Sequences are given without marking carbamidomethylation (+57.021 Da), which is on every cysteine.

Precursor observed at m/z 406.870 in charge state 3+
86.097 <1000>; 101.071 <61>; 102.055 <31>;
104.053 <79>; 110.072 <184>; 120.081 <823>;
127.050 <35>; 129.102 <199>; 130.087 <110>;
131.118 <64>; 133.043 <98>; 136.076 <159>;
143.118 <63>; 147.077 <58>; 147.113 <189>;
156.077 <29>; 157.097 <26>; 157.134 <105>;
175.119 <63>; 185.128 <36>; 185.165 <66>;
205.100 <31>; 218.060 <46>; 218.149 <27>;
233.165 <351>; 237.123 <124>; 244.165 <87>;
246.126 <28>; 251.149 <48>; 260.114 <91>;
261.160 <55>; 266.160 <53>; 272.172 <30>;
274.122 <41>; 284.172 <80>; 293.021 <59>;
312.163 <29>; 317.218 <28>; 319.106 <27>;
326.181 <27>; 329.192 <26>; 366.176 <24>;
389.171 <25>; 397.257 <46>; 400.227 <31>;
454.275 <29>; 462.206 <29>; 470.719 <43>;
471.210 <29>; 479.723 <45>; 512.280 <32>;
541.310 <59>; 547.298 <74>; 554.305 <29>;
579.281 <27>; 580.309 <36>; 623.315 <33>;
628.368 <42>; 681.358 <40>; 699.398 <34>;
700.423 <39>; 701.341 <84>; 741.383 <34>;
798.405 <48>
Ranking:
  FICGTQDLHK	fair
  FICGTQDIHK	speculative
Measured neutral mass: 1217.588 Da
Annotation, taking the likeliest candidate: 147.11 [y1]; 284.17 [y2]; 397.26 [y3]; 512.28 [y4]; 741.38 [y6]; 798.41 [y7]; 479.72 [y8²⁺]; 261.16 [b2]; 129.10 [y1-H2O]; 130.09 [y1-NH3]; 266.16 [y2-H2O]; 623.32 [y5-NH3]; 312.16 [y5-NH3²⁺]; 470.72 [y8-H2O²⁺]; 471.21 [y8-NH3²⁺]; 233.17 [a2]; 218.06 [int. CG]; 246.13 [int. IC-CO]; 251.15 [int. LH]; 274.12 [int. IC]; 319.11 [int. CGT]; 366.18 [int. DLH]; 86.10 [Imm-L/I]; 101.07 [Imm-Q]; 110.07 [Imm-H]; 120.08 [Imm-F]; 133.04 [Imm-C(cam)]

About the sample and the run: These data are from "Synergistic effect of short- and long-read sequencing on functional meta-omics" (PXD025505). Digest: trypsin. Acquisition instrument: Q Exactive HF.